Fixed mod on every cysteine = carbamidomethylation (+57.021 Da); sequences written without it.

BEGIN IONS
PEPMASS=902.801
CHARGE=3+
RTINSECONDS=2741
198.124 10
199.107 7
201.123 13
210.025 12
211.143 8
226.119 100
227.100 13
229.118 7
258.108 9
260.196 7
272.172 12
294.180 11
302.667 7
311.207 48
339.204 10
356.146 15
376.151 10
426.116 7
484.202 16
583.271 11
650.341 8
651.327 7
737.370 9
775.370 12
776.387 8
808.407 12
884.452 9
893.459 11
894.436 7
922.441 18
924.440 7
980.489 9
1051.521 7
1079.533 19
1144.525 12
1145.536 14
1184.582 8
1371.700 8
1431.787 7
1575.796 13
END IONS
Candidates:
  GPAIPLPEEQVGFFMNDEKYAILK (confidence 0.90)
Calculated mass: 2705.3775 Da
Backbone bonds with an ion: 6 of 23
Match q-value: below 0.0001
Source protein: Gelsolin (EmuJ_000882300, A0A068Y9I0)
Protein positions: 50-73
Taxon: Echinococcus multilocularis
Neutral mass: 2705.381 Da
Order not fixed by the main ion series: G1-A3, P5-L6, P7-V11, G12-F13, F14-I22, L23-K24
Assigned peaks: 198.124: a3+ | 226.119: b3+ | 260.196: y2+ | 311.207: a4+ | 339.204: b4+ | 356.146: int. PEE | 484.202: int. PEEQ | 583.271: int. PEEQV | 893.459: y15-NH3++ | 1079.533: y18++ | 1371.700: y11+ | 1575.796: y13+

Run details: The sample comes from Echinococcus multilocularis. Experimental condition: material: metacestode vesicle tissue; method: nanoLC C18, Q Exactive, data-dependent label-free. Protease: trypsin. MS/MS fragmentation: HCD.